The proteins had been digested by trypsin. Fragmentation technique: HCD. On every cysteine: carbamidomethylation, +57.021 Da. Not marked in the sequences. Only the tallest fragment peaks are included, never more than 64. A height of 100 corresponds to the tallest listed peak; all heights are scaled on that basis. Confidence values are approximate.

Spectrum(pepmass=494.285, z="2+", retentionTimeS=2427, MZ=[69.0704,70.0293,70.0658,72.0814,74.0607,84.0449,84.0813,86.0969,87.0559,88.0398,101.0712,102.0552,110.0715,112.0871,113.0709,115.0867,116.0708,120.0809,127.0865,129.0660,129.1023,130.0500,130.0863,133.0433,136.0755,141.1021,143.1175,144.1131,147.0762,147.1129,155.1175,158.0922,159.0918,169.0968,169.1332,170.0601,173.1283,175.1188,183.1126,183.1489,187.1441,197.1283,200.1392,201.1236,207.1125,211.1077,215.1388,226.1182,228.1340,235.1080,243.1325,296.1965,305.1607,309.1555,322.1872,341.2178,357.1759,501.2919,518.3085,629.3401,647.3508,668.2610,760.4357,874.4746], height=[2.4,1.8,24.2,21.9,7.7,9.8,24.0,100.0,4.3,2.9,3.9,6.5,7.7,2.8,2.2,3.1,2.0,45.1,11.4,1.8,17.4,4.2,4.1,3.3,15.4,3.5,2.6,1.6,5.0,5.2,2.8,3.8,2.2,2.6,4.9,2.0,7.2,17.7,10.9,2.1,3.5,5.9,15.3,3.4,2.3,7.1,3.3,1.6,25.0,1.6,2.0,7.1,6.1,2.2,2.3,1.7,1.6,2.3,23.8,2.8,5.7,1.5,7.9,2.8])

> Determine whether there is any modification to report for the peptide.
No modification to report.

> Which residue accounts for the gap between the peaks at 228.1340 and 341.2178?
Between the peaks lies a gap of 113.0838, matching leucine or isoleucine (L/I), for which the residue mass is 113.0841.

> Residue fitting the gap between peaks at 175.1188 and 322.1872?
Gap 147.0684: phenylalanine (F), residue mass 147.0684.

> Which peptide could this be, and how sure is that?
1. LNIEPVFR - near certain, 99%

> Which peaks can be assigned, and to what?
Imm-P = 70.07, Imm-V = 72.08, Imm-E-H2O = 84.04, Imm-L/I = 86.10, Imm-N = 87.06, Imm-E = 102.06, Imm-R-NH3 = 112.09, Imm-F = 120.08, y1-NH3 = 158.09, internal-PV-CO = 169.13, y1 = 175.12, internal-PV = 197.13, a2 = 200.14, b2-NH3 = 211.11, internal-IE-CO = 215.14, b2 = 228.13, internal-IE = 243.13, y2-NH3 = 305.16, y2 = 322.19, b3 = 341.22, internal-NIE = 357.18, y4 = 518.31, y5-H2O = 629.34, y5 = 647.35, y6 = 760.44, y7 = 874.47

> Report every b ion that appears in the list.
b2 and b3.

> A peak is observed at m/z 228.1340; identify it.
The ion at m/z 228.1340 is b2, corresponding to the first 2 residues (LN), charge 1+.

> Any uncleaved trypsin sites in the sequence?
No.